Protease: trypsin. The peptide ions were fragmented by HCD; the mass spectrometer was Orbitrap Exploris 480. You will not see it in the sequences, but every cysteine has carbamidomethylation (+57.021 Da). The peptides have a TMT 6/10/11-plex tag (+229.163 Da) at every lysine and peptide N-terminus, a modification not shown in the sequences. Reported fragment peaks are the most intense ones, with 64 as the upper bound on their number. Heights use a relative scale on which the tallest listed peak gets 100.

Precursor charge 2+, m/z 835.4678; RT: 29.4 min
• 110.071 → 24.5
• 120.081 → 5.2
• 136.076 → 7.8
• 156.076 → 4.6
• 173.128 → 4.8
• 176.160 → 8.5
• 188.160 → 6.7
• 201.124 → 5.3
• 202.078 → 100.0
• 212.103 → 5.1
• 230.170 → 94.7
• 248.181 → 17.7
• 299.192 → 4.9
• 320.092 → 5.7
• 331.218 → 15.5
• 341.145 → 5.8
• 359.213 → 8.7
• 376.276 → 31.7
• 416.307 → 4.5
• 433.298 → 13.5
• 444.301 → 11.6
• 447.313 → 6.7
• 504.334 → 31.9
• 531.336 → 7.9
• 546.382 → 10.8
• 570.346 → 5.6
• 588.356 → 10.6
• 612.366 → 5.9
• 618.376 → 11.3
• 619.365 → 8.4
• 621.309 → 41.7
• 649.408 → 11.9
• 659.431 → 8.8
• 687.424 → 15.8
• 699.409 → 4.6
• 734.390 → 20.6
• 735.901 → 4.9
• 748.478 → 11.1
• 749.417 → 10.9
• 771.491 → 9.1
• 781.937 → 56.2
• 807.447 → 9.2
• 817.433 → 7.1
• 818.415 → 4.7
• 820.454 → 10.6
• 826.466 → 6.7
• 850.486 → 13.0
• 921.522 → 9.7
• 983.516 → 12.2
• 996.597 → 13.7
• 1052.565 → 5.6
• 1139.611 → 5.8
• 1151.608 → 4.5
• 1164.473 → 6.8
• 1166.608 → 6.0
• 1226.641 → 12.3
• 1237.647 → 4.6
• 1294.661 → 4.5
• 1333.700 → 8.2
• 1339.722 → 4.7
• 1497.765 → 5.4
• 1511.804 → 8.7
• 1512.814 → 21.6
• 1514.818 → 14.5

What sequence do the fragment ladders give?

Precursor m/z 835.4678, charge 2+, neutral mass 1668.921 Da.

In the y series, reading runs from the C-terminus and begins at water plus a proton (19.018):
y1 376.276: +357.258 = K(+229.16)
y2 433.298: +57.022 = G
y3 504.334: +71.036 = A
y4 618.376: +114.042 = N
y5 749.417: +131.041 = M
y6 820.454: +71.037 = A
y7 983.516: +163.062 = Y
y(n) 1139.611: +156.095 = a gap, perhaps R, or G + V
y(n) 1226.641: +87.030 = S
y(n) 1339.722: +113.081 = L/I
The whole peptide (MH+) lies 330.21 above the last y ion, matching T with the terminal +229.16

Reading the b ions from the N-terminus, with a proton (1.007) as the start:
b1 331.218: +330.211 = T with the terminal +229.16
b2 444.301: +113.083 = L/I
b3 531.336: +87.035 = S
b4 588.356: +57.020 = G
b5 687.424: +99.068 = V
b6 850.486: +163.062 = Y
b7 921.522: +71.036 = A
b8 1052.565: +131.043 = M
b9 1166.608: +114.043 = N
b10 1237.647: +71.039 = A
b11 1294.661: +57.014 = G
From: last b ion; to: whole peptide (MH+ - H2O); difference: 357.26 = K(+229.16)

So the match is TISGVYAMNAGK, and its mass works out to 1668.927 Da. The steps do not tell L from I, so the letters chosen there are not shown by the ladders.

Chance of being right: 0.99
Matched peaks:
* 136.076 = Y immonium
* 230.170 = intact tag
* 331.218 = b1
* 376.276 = y1
* 416.307 = a2
* 433.298 = y2
* 444.301 = b2
* 504.334 = y3
* 531.336 = b3
* 570.346 = b4-H2O
* 588.356 = b4
* 618.376 = y4
* 659.431 = a5
* 687.424 = b5
* 749.417 = y5
* 820.454 = y6
* 826.466 = precursor-H2O^2+
* 850.486 = b6
* 921.522 = b7
* 983.516 = y7
* 1052.565 = b8
* 1139.611 = y9
* 1166.608 = b9
* 1226.641 = y10
* 1237.647 = b10
* 1294.661 = b11
* 1339.722 = y11